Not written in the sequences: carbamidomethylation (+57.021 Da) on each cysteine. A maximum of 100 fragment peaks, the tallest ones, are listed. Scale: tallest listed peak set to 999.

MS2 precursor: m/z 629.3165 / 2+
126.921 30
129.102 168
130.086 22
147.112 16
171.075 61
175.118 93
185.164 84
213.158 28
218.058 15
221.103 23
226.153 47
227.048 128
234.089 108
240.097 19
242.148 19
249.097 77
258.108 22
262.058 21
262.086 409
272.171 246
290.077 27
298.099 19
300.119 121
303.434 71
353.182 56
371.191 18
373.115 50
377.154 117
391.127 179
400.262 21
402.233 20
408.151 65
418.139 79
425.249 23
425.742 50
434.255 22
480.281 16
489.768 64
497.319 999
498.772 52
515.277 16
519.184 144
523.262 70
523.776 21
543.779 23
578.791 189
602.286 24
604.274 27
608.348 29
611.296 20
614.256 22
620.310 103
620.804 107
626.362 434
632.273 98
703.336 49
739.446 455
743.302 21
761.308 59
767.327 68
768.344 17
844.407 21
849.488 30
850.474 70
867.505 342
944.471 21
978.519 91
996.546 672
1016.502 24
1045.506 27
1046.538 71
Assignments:
175.118  y1 +R
272.171  y2 +P
400.262  y3 +K
497.319  y4 +P
626.362  y5 +E
739.446  y6 +L
867.505  y7 +Q
434.255  y7^2
996.546  y8 +E
498.772  y8^2
578.791  y9^2 +C
262.086  b2 +TC
391.127  b3 +E
519.184  b4 +Q
632.273  b5 +L
761.308  b6 +E
608.348  y5-H2O
849.488  y7-H2O
850.474  y7-NH3
425.249  y7-H2O^2
425.742  y7-NH3^2
489.768  y8-H2O^2
373.115  b3-H2O
614.256  b5-H2O
743.302  b6-H2O
234.089  a2
604.274  a5
620.310  prec-H2O^2
620.804  prec-NH3^2
226.153  int. PK
240.097  int. EQ-H2O
242.148  int. QL
258.108  int. EQ
353.182  int. EQL-H2O
371.191  int. EQL
418.139  int. CEQ
ID: TCEQLEPKPR
Confidence: 99%
Close rivals: nothing close
Mods: only the fixed ones
Calculated monoisotopic mass: 1256.6183 Da
Precursor error: +0.1 ppm
Precursor neutral mass: 1256.618 Da

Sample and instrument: Digestion protease: trypsin. Fragmented by HCD.